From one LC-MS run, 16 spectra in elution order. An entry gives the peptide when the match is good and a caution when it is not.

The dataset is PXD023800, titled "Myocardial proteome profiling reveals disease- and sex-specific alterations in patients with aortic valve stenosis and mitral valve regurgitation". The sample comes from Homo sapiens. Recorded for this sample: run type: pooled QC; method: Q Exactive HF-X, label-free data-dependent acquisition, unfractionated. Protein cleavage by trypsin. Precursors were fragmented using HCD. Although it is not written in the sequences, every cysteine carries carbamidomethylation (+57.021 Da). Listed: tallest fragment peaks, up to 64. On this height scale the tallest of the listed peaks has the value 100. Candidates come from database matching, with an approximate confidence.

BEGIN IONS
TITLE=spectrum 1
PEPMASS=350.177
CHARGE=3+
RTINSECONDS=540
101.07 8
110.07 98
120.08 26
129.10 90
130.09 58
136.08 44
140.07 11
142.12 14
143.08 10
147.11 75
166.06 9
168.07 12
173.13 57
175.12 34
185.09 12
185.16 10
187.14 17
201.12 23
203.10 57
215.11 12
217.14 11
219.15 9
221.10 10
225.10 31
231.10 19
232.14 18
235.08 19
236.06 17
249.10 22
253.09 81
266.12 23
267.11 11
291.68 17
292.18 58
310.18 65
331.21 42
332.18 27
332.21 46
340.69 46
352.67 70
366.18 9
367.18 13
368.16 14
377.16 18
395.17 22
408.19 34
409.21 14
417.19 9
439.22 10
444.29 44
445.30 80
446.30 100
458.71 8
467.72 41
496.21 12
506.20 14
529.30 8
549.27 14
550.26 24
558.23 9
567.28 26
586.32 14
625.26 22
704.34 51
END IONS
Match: LTEHQEYK at M+1
Estimated confidence: very strong
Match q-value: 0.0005
Taxon: Homo sapiens
Explained peaks: imm(Q) (101.07), imm(H) (110.07), y(1)-H2O (129.10), y(1)-NH3 (130.09), imm(Y) (136.08), y(1) (147.11), a(2) (187.14), y(2) (310.18), y(5)^2+ (352.67), int(TEH) (368.16), int(EHQ-H2O) (377.16), int(EHQ) (395.17), y(6)-H2O^2+ (408.19), y(6)^2+ (417.19), y(3) (439.22), y(7)-H2O^2+ (458.71), y(7)^2+ (467.72), int(TEHQ) (496.21), y(4)-H2O (549.27), y(4)-NH3 (550.26), int(HQEY) (558.23), y(4) (567.28), y(5) (704.34)

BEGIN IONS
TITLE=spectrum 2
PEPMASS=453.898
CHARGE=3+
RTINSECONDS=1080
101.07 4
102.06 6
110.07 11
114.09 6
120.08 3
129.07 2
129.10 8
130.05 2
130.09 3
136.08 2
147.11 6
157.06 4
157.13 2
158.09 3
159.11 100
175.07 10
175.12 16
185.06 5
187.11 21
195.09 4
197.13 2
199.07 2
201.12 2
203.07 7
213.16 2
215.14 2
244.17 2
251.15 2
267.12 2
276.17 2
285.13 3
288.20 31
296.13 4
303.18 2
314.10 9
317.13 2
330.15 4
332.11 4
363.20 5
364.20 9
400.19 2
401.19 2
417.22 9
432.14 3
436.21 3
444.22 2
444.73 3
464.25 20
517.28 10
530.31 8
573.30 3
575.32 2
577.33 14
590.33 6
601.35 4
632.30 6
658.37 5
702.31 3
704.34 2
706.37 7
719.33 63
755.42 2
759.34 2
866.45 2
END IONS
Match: GHTPTQ[Ammonia-loss]PGALNQR
Estimated confidence: moderate
Explained peaks: imm(Q) (101.07), imm(H) (110.07), y(1)-NH3 (158.09), y(1) (175.12), b(2) (195.09), b(3) (296.13), y(2) (303.18), y(3)-NH3 (400.19), y(3) (417.22), y(4) (530.31), y(5) (601.35), y(6) (658.37), y(7) (755.42), b(8) (759.34), y(8) (866.45)

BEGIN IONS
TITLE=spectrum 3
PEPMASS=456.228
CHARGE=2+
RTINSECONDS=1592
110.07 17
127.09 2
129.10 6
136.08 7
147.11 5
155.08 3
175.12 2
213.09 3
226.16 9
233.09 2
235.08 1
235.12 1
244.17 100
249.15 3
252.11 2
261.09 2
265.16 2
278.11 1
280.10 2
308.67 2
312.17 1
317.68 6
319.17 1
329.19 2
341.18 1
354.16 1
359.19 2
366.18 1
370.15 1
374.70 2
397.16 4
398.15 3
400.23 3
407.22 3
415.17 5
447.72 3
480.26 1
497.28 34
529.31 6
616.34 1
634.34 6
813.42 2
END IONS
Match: YNHPAGPR
Estimated confidence: very strong
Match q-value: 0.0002
Taxon: Homo sapiens
Explained peaks: imm(H) (110.07), imm(Y) (136.08), y(1) (175.12), y(5)^2+ (249.15), b(2)-NH3 (261.09), b(2) (278.11), y(3)-NH3 (312.17), y(6)^2+ (317.68), y(3) (329.19), y(7)-NH3^2+ (366.18), y(7)^2+ (374.70), b(3)-H2O (397.16), b(3)-NH3 (398.15), y(4) (400.23), b(3) (415.17), p-NH3^2+ (447.72), y(5)-NH3 (480.26), y(5) (497.28), y(6) (634.34)

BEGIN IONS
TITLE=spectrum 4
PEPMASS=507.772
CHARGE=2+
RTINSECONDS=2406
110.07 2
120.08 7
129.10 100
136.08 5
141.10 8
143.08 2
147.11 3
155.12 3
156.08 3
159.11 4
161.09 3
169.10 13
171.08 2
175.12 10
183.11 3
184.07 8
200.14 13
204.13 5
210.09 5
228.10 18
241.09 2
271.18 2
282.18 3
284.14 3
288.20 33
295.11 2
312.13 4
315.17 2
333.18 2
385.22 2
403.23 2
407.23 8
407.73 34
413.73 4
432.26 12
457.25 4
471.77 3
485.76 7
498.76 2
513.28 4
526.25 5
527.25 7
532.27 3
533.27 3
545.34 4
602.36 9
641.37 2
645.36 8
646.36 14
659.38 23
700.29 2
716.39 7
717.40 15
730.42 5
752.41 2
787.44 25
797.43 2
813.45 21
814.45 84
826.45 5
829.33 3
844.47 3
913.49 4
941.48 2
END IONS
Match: TS[Dehydrated]GGAGGLGSLR
Estimated confidence: moderate
Other contenders: T[Dehydrated]SGGAGGLGSLR (very weak)
Taxon: Homo sapiens
Explained peaks, assuming the first: a(2) (143.08), b(2) (171.08), y(1) (175.12), int(S[Dehydrated]GG) (184.07), b(3)-H2O (210.09), b(3) (228.10), y(2)-NH3 (271.18), y(2) (288.20), int(GLGS) (315.17), y(9)-H2O^2+ (385.22), y(10)-H2O^2+ (413.73), y(4) (432.26), y(11)^2+ (457.25), p-H2O^2+ (498.76), y(5) (545.34), y(6) (602.36), y(7)-H2O (641.37), y(7) (659.38), y(8) (730.42), y(9) (787.44), y(10)-H2O (826.45), y(10) (844.47), y(11) (913.49)

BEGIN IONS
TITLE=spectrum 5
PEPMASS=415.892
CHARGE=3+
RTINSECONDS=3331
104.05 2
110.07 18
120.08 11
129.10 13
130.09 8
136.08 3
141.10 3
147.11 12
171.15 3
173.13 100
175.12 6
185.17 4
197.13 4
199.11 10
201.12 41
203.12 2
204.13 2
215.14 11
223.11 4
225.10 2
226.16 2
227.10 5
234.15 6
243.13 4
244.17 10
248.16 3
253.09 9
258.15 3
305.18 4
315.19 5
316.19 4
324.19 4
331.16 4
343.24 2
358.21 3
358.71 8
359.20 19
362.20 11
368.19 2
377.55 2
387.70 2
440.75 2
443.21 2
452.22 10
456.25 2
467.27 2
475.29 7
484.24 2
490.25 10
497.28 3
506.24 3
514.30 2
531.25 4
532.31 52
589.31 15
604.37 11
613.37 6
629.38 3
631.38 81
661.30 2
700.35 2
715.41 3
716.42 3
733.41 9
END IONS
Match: DHISAHLEVPK
Estimated confidence: strong
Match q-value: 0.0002
Taxon: Homo sapiens
Explained peaks: imm(H) (110.07), y(1)-H2O (129.10), y(1)-NH3 (130.09), y(1) (147.11), a(2) (225.10), y(2)-H2O (226.16), y(2) (244.17), b(2) (253.09), b(6)^2+ (331.16), y(3) (343.24), y(10)^3+ (377.55), b(7)^2+ (387.70), y(8)^2+ (440.75), b(8)-H2O^2+ (443.21), b(8)^2+ (452.22), b(5)-H2O (506.24), b(6) (661.30)

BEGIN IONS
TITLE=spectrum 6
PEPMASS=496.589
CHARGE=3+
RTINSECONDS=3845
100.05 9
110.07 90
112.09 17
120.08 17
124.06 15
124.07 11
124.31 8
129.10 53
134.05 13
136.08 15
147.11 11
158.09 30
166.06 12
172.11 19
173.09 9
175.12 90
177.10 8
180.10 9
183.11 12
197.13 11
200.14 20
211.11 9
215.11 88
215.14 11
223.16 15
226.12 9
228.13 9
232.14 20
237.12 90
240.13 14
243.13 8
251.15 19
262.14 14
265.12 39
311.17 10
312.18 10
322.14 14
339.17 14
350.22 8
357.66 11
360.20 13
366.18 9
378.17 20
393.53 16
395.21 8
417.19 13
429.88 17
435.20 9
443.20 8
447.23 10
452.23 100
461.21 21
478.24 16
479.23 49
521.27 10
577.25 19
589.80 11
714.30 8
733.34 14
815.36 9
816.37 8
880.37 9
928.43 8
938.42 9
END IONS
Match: N[Ammonia-loss]LVHIITHGEEKD
Estimated confidence: moderate
Explained peaks: imm(H) (110.07), y(1) (134.05), a(2) (183.11), b(2) (211.11), b(4)-H2O^2+ (215.11), y(2) (262.14), int(LVH) (350.22), y(6)^2+ (357.66), y(10)^3+ (393.53), b(4) (447.23), y(9)^2+ (521.27), y(5) (577.25), y(10)^2+ (589.80), y(6) (714.30), y(7) (815.36), y(8) (928.43)

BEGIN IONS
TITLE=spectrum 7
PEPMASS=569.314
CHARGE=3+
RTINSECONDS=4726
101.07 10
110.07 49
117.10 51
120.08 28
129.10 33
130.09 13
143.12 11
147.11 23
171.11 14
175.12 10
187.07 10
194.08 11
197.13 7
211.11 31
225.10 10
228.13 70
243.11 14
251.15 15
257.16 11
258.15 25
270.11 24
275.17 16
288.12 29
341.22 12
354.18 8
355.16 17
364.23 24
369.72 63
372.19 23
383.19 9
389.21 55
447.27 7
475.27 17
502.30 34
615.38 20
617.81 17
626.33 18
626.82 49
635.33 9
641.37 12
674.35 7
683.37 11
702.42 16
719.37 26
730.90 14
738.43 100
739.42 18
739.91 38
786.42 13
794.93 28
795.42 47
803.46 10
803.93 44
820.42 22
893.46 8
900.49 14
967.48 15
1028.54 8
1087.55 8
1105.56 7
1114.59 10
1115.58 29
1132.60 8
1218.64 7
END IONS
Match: none found

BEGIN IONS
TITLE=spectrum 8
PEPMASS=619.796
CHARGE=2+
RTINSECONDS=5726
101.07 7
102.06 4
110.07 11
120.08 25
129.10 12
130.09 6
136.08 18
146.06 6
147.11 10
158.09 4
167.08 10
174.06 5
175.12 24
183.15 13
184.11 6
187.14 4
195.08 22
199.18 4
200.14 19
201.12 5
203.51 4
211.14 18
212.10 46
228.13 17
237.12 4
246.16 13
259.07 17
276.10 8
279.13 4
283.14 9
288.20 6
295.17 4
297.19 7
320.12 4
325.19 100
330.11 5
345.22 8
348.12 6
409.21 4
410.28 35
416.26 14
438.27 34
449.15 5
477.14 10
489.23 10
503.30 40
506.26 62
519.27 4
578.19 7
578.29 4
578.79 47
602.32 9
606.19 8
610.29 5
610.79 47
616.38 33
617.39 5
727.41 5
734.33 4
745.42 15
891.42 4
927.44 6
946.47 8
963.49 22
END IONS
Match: no confident match

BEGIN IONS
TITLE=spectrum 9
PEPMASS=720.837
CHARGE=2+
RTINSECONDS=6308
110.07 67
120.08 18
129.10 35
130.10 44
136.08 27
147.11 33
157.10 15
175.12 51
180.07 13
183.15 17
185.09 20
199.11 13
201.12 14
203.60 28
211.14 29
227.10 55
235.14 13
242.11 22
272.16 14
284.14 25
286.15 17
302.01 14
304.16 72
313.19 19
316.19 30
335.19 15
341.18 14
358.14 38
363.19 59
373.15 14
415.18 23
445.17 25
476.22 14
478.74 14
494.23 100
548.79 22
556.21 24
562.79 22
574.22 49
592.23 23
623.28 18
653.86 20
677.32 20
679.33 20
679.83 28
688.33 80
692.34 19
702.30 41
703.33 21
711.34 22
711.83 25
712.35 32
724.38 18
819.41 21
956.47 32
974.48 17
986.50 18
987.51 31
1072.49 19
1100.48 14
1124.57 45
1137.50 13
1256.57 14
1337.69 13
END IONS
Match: SPGVM[Oxidation]DNPLVMHQ
Estimated confidence: moderate
Explained peaks: imm(H) (110.07), a(2) (157.10), b(2) (185.09), b(3) (242.11), y(2) (284.14), a(4) (313.19), b(4) (341.18), y(3) (415.18), y(12)^2+ (677.32), p-H2O^2+ (711.83), y(6) (724.38), y(9) (1100.48), y(11) (1256.57)

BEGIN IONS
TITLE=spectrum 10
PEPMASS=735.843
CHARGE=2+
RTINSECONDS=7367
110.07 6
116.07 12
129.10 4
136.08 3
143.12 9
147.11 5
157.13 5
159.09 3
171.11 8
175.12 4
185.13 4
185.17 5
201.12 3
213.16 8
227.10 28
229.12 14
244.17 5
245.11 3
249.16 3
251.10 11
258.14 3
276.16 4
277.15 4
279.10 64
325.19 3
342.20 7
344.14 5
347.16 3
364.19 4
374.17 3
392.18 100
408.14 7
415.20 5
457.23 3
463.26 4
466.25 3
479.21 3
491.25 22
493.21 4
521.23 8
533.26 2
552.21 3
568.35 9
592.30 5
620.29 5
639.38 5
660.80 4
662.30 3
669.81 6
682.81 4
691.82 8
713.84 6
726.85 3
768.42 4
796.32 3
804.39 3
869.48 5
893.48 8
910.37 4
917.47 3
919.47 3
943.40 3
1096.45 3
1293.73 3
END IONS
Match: [Formyl]-EQEHMINWVEK
Estimated confidence: very weak
Explained peaks: imm(H) (110.07), y(1)-H2O (129.10), y(1) (147.11), imm(W) (159.09), y(2)-H2O (258.14), y(2) (276.16), b(4) (552.21), p-H2O^2+ (726.85), b(6) (796.32), b(7) (910.37), y(7) (919.47), b(8) (1096.45)

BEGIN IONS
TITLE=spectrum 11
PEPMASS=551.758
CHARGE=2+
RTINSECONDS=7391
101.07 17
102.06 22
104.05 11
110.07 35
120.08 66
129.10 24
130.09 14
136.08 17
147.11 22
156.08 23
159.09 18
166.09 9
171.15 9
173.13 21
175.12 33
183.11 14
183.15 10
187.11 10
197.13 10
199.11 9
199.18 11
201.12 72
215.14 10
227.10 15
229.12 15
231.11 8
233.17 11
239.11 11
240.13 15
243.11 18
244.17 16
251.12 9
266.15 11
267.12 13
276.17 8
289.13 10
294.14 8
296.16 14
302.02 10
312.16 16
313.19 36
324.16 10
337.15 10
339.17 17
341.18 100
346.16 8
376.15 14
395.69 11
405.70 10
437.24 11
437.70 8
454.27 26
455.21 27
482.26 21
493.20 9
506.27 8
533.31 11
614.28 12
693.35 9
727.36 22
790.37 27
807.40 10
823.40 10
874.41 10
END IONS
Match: DIM[Oxidation]LEELSH
Estimated confidence: moderate
Explained peaks: imm(E) (102.06), imm(M) (104.05), imm(H) (110.07), y(1) (156.08), a(2) (201.12), b(2) (229.12), y(2) (243.11), b(3)-CH4SO (312.16), b(3) (376.15), y(7)-CH4SO^2+ (405.70), y(7)^2+ (437.70), y(5) (614.28), y(6) (727.36), y(7) (874.41)

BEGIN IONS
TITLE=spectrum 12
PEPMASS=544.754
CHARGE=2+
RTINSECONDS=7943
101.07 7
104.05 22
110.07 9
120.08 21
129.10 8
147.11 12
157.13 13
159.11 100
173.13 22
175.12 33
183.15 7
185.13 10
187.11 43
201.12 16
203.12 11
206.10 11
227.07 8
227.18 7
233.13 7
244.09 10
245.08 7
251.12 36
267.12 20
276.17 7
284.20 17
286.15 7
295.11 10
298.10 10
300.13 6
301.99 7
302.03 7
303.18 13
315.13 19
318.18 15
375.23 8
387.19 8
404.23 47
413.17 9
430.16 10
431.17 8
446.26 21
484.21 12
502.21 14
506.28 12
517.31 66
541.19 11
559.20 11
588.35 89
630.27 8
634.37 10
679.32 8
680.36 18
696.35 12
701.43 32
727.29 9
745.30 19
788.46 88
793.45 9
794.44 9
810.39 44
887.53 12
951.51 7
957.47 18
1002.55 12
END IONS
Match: MFNW[Trp->Kynurenin]MVTR
Estimated confidence: moderate
Explained peaks: imm(M) (104.05), imm(F) (120.08), y(1) (175.12), a(2) (251.12), y(2) (276.17), y(3) (375.23), y(4) (506.28), y(5)-NH3 (679.32), y(5) (696.35), y(6) (810.39), y(7) (957.47)

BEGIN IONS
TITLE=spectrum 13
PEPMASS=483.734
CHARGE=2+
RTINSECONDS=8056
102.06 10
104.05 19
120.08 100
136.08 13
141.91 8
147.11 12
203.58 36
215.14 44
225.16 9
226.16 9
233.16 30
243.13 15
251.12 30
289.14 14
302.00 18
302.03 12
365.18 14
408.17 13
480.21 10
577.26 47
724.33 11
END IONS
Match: ELFPDW[Dioxidation]K
Estimated confidence: strong
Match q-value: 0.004
Taxon: Homo sapiens
Explained peaks: a(1) (102.06), imm(F) (120.08), y(1) (147.11), a(2) (215.14), b(2) (243.13), y(4)^2+ (289.14), y(2) (365.18), y(3) (480.21), y(4) (577.26), y(5) (724.33)

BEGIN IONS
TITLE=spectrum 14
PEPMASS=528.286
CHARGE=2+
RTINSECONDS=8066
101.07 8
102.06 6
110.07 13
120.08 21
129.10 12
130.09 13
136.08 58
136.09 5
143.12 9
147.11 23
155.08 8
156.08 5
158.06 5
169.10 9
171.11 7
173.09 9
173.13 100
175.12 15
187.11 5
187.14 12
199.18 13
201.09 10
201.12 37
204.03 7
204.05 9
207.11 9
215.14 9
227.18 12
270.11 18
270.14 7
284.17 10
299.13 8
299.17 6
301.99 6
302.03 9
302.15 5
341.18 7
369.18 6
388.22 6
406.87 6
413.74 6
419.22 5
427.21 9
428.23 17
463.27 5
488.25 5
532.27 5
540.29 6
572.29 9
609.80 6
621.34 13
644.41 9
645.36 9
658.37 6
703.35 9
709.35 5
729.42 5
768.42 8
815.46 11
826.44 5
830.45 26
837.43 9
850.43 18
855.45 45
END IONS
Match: SLSFSHLHK
Estimated confidence: very strong
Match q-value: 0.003
Taxon: Homo sapiens
Explained peaks: imm(H) (110.07), imm(F) (120.08), y(1)-H2O (129.10), y(1)-NH3 (130.09), y(1) (147.11), a(2) (173.13), b(2) (201.12), b(3)-H2O (270.14), y(2) (284.17), y(7)-H2O^2+ (419.22), y(7)^2+ (428.23), y(5) (621.34), y(6) (768.42), y(7)-H2O (837.43), y(7) (855.45)

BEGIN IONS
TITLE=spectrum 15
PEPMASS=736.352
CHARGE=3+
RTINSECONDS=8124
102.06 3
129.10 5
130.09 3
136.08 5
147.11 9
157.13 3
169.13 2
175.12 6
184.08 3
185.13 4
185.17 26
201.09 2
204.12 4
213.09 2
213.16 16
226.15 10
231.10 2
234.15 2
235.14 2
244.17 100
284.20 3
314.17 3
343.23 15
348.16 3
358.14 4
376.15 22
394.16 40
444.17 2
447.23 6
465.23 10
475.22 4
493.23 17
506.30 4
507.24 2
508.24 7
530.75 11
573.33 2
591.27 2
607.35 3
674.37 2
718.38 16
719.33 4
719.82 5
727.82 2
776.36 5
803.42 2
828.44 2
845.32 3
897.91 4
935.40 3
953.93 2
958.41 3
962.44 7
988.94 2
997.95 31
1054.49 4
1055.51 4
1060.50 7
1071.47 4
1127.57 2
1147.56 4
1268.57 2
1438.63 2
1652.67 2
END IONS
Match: VLAENEIGIGEPCETTEPVK and a sodium ion in place of a proton (+21.982 Da), position not fixed by the fragments
Estimated confidence: moderate
Other contenders: VLAENEIGIGEPCETTEVPK with a sodium ion in place of a proton (+21.982 Da) (unlocalised) (very weak)
Explained peaks, assuming the first: imm(E) (102.06), y(1)-H2O (129.10), y(1)-NH3 (130.09), y(1) (147.11), a(2) (185.17), b(2) (213.16), b(3) (284.20), int(LAE) (314.17), y(3) (343.23), int(AENE) (444.17), y(9)^2+ (530.75), y(5) (573.33), y(6) (674.37), y(13)^2+ (719.82), y(14)^2+ (776.36), y(7) (803.42), y(16)^2+ (897.91), y(17)-NH3^2+ (953.93), y(17)^2+ (962.44), y(18)-H2O^2+ (988.94), y(18)^2+ (997.95), y(19)^2+ (1054.49), y(9) (1060.50), b(11) (1147.56), y(13) (1438.63)

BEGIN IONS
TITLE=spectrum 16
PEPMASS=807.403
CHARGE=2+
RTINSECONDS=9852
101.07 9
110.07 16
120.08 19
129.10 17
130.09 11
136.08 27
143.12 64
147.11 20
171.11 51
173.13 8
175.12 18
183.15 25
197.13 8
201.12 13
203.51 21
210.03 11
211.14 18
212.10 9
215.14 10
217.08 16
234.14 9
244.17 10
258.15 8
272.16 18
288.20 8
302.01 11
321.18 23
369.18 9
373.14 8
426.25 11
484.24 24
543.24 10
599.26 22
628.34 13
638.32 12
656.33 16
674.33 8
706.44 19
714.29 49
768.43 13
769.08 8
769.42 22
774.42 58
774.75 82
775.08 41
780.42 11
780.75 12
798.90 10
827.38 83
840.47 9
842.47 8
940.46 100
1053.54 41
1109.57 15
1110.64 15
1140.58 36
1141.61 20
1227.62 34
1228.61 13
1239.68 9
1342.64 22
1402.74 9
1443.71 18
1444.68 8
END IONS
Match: GLTDSSLLLDDYSSK
Estimated confidence: very strong
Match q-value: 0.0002
Taxon: Homo sapiens
Explained peaks: y(1)-H2O (129.10), y(1)-NH3 (130.09), imm(Y) (136.08), a(2) (143.12), y(1) (147.11), b(2) (171.11), int(SL-CO) (173.13), int(LT-H2O) (197.13), int(SL) (201.12), int(LT) (215.14), int(TD) (217.08), y(2) (234.14), a(3) (244.17), b(3) (272.16), y(3) (321.18), b(4)-H2O (369.18), y(4) (484.24), b(6)-H2O (543.24), y(5) (599.26), b(7)-H2O (656.33), b(7) (674.33), y(6) (714.29), b(8)-H2O (769.42), p-NH3^2+ (798.90), y(7) (827.38), y(8) (940.46), y(9) (1053.54), y(10) (1140.58), y(11) (1227.62), y(12) (1342.64), y(13) (1443.71)